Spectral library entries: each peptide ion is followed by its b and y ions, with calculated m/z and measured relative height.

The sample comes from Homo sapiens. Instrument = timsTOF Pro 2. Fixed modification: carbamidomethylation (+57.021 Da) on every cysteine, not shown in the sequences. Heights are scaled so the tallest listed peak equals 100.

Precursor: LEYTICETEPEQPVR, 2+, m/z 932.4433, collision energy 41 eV
(243.134, 100) b2
(274.187, 80) y2
(371.240, 71) y3
(406.197, 60) b3
(499.299, 84) y4
(507.245, 90) b4
(620.329, 78) b5
(628.341, 47) y5
(725.394, 95) y6
(780.360, 63) b6
(854.437, 37) y7
(909.402, 77) b7
(955.484, 35) y8
(1010.450, 57) b8
(1084.527, 99) y9
(1139.493, 58) b9
(1244.558, 64) y10
(1357.642, 84) y11
(1458.689, 28) y12

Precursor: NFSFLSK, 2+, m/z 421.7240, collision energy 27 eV
(234.145, 82) y2
(262.119, 82) b2
(347.229, 100) y3
(349.151, 51) b3
(494.297, 91) y4
(581.329, 84) y5
(728.398, 75) y6

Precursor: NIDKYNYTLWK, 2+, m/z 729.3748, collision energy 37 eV
(333.192, 88) y2
(343.161, 65) b3
(446.276, 100) y3
(471.256, 64) b4
(547.324, 70) y4
(634.320, 45) b5
(710.387, 82) y5
(748.362, 52) b6
(824.430, 51) y6
(987.493, 65) y7
(1012.473, 47) b8
(1115.588, 28) y8
(1125.557, 74) b9
(1230.615, 24) y9

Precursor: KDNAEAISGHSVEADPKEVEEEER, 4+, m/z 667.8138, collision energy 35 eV
(304.162, 38) y2
(415.206, 26) b8(2+)
(429.209, 26) b4
(433.204, 25) y3
(512.246, 17) b10(2+)
(524.251, 39) y8(2+)
(555.762, 42) b11(2+)
(558.252, 31) b5
(562.247, 32) y4
(572.778, 100) y9(2+)
(605.297, 10) b12(2+)
(629.289, 41) b6
(630.291, 37) y10(2+)
(669.818, 48) b13(2+)
(691.289, 43) y5
(742.373, 25) b7
(762.850, 40) b15(2+)
(790.358, 79) y6
(823.381, 37) y14(2+)
(886.427, 16) b9
(919.400, 27) y7
(920.421, 34) y16(2+)
(963.937, 31) y17(2+)
(1023.485, 23) b10
(1047.495, 33) y8
(1259.575, 22) y10

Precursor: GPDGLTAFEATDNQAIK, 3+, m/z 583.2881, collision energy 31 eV
(327.130, 44) b4
(331.234, 9) y3
(395.209, 38) y7(2+)
(440.214, 59) b5
(459.293, 50) y4
(541.262, 37) b6
(573.336, 29) y5
(612.299, 56) b7
(688.362, 51) y6
(759.367, 67) b8
(789.410, 64) y7
(860.447, 100) y8
(888.410, 54) b9
(959.447, 43) b10
(1136.558, 18) y10

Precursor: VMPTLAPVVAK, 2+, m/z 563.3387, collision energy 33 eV
(317.218, 50) y3
(416.287, 13) y4
(513.340, 44) y5
(584.377, 100) y6
(697.461, 78) y7
(798.508, 10) y8
(895.561, 74) y9
(979.565, 23) b10

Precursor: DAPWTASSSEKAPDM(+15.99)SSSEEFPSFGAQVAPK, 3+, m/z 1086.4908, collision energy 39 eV
(315.203, 96) y3
(470.203, 9) b4
(501.274, 95) y10(2+)
(571.251, 39) b5
(574.809, 44) y11(2+)
(642.288, 33) b6
(670.388, 91) y7
(729.320, 57) b7
(817.457, 43) y8
(882.873, 48) b17(2+)
(904.489, 100) y9
(990.910, 79) b19(2+)
(1001.541, 30) y10
(1013.957, 42) y19(2+)
(1049.475, 56) y20(2+)
(1113.523, 25) y21(2+)
(1128.965, 57) b21(2+)
(1148.610, 46) y11
(1160.522, 26) b11
(1178.044, 56) y22(2+)
(1231.559, 37) b12
(1265.076, 51) y24(2+)
(1277.652, 29) y12
(1344.111, 91) y26(2+)

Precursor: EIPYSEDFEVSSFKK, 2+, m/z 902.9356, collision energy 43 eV
(275.208, 100) y2
(422.276, 37) y3
(971.520, 74) y8
(1302.621, 53) y11
(1465.685, 65) y12